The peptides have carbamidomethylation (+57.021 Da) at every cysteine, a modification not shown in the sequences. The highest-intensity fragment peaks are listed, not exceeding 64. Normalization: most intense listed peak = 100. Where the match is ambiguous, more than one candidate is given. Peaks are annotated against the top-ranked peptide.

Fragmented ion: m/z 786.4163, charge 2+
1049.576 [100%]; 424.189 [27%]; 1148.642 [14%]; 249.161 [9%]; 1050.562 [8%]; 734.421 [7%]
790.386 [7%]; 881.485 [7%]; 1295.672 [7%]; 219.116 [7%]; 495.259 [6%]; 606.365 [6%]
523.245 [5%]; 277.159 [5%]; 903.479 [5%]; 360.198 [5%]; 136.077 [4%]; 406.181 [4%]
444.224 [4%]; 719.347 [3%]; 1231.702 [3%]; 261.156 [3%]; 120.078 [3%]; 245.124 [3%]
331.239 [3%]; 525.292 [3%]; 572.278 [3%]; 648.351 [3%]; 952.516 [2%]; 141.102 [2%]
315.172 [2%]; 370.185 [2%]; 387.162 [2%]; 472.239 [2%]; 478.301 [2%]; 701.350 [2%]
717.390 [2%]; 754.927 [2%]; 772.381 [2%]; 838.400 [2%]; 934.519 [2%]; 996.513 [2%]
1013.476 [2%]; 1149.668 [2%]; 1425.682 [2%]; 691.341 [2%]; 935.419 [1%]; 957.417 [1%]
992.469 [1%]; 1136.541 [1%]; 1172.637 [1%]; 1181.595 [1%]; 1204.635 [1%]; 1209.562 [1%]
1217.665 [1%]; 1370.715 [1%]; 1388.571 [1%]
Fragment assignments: 1049.576 (y10), 424.189 (b3), 1148.642 (y11), 249.161 (a2), 734.421 (y7), 881.485 (y8), 1295.672 (y12), 606.365 (y6), 277.159 (b2), 360.198 (int. LM(ox)V), 136.077 (Imm-Y), 406.181 (b3-18), 444.224 (int. PAFQ), 120.078 (Imm-F), 331.239 (y3), 525.292 (y10(2+)), 572.278 (int. PAFQGA), 648.351 (y12(2+)), 952.516 (y9), 478.301 (y4), 717.390 (y7-17), 838.400 (b7), 691.341 (b6)
Match: YLM(ox)VPAFQGAFALK
Match probability: 99%
Modifications: oxidation on M3; Share of listed intensity explained: 71%; Bond coverage: 9 of 13; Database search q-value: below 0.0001; Protein: Immunoglobulin binding protein 1 (IGBP1, A0A4X1VXZ5); Organism: Sus scrofa; Residues the ladder does not order: Y1-L2, G9-A10, A12-K14

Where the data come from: The sample under study is from Sus scrofa domesticus. Conditions of this sample: material: spermatozoa. enzyme=trypsin. Spectrometer: TripleTOF 5600.